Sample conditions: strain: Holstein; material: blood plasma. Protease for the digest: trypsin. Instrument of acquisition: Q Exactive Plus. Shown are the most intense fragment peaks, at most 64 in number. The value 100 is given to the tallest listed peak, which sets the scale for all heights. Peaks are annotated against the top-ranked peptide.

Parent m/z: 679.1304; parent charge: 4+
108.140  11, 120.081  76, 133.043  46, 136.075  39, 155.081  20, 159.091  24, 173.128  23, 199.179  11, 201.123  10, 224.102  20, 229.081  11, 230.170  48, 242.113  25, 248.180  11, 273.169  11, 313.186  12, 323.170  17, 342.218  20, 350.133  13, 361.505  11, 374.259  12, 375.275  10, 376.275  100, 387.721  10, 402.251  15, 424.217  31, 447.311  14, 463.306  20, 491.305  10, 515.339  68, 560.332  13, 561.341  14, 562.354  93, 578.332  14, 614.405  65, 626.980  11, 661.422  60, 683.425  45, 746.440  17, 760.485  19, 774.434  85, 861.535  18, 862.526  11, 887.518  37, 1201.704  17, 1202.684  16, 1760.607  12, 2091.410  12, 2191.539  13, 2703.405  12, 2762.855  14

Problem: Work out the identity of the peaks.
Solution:
- y1, 376.275
- y2, 562.354
- b5, 774.434
- immonium F, 120.081
- b3, 515.339
- b4, 614.405
- y3, 661.422
- intact tag, 230.170
- immonium C(cam), 133.043
- immonium Y, 136.075
- b6, 887.518
- int. PGS, 242.113
- immonium W, 159.091
- int. IS-CO, 173.128
- int. PGS-H2O, 224.102
- int. PG, 155.081
- y4, 760.485
- y5, 861.535
- a5, 746.440
- y9, 1201.704
- b2, 402.251
- int. SDF, 350.133
- a2, 374.259
- y2-NH3 2+, 273.169
- int. IS, 201.123

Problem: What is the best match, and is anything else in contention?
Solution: [TMT6plex]-ATLVC[Carbamidomethyl]LISDFYPGSVTVVWK[TMT6plex]
Estimated confidence: very strong

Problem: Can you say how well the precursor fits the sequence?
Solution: The m/z should be 679.1314 in theory, so the error is -1.5 ppm.

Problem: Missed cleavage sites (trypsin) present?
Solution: None present.